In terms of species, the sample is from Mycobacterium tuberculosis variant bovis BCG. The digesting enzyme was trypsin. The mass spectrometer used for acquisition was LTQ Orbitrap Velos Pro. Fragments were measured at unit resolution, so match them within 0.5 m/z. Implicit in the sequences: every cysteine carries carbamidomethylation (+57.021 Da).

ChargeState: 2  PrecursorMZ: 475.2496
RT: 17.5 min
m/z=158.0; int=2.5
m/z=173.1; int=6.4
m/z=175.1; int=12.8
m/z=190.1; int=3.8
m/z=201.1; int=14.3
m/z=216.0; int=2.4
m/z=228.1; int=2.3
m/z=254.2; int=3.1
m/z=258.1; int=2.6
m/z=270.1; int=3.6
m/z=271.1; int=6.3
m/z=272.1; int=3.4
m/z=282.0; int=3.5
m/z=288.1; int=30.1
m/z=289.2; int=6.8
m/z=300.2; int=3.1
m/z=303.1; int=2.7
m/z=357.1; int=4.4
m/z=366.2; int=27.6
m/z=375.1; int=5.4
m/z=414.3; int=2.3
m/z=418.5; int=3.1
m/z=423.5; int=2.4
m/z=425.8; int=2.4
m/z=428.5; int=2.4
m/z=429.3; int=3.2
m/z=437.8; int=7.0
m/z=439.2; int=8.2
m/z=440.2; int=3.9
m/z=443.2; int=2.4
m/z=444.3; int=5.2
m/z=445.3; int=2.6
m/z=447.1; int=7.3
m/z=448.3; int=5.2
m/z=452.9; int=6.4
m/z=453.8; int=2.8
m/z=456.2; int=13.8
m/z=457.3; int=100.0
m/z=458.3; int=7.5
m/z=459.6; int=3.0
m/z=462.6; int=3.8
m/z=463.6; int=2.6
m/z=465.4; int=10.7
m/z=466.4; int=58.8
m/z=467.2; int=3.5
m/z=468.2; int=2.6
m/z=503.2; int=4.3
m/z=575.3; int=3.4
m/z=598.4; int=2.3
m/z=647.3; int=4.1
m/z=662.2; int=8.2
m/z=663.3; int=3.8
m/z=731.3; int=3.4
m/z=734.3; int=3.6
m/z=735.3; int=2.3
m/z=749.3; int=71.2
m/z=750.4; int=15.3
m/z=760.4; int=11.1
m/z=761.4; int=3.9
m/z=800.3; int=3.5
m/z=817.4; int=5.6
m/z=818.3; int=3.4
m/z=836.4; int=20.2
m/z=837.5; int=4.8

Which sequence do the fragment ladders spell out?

From precursor m/z 475.2496 and charge 2+, the neutral mass comes to 948.485 Da.

Series: y; read from: C-terminus; start: water plus a proton (19.018):
y ion 190.1: +171.1 = a gap consistent with G + N
y ion 303.1: +113.0 = L/I
y ion 447.1: +144.0 = a gap consistent with G + S
y ion 575.3: +128.2 = K/Q
y ion 662.2: +86.9 = S
y ion 749.3: +87.1 = S
y ion 836.4: +87.1 = S
Step from the final y ion to the whole peptide (MH+): 113.1 = L/I

Starting from a proton (1.007), the b series reads from the N-terminus:
b2 201.1: +200.1 = a gap consistent with A + E, or L/I + S, or T + V
b3 288.1: +87.0 = S
b4 375.1: +87.0 = S
b5 503.2: +128.1 = K/Q
b7 647.3: +144.1 = a gap consistent with G + S
b8 760.4: +113.1 = L/I
b9 817.4: +57.0 = G
Gap from the last b ion to MH+ - H2O: 114.1 = perhaps N, or G + G

Partial sequence: LSSS(K/Q)[144.1 Da]LG[114.1 Da]. Any L could be I.

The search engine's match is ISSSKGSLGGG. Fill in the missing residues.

GS weighs 144.053, for the gap of 144.1.
GG weighs 114.043, for the gap of 114.1.
Whole peptide: calculated 948.488 Da, measured 948.485.

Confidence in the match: 99%
Assignments: 190.1 is y3, 303.1 is y4, 447.1 is y6, 575.3 is y7, 662.2 is y8, 749.3 is y9, 836.4 is y10, 201.1 is b2, 288.1 is b3, 375.1 is b4, 503.2 is b5, 647.3 is b7, 760.4 is b8, 817.4 is b9, 731.3 is y9-18, 366.2 is y9-18^2, 270.1 is b3-18, 357.1 is b4-18, 800.3 is b9-17, 173.1 is a2, 466.4 is prec-18^2, 663.3 is y8 13C, 750.4 is y9 13C, 761.4 is b8 13C, 837.5 is y10 13C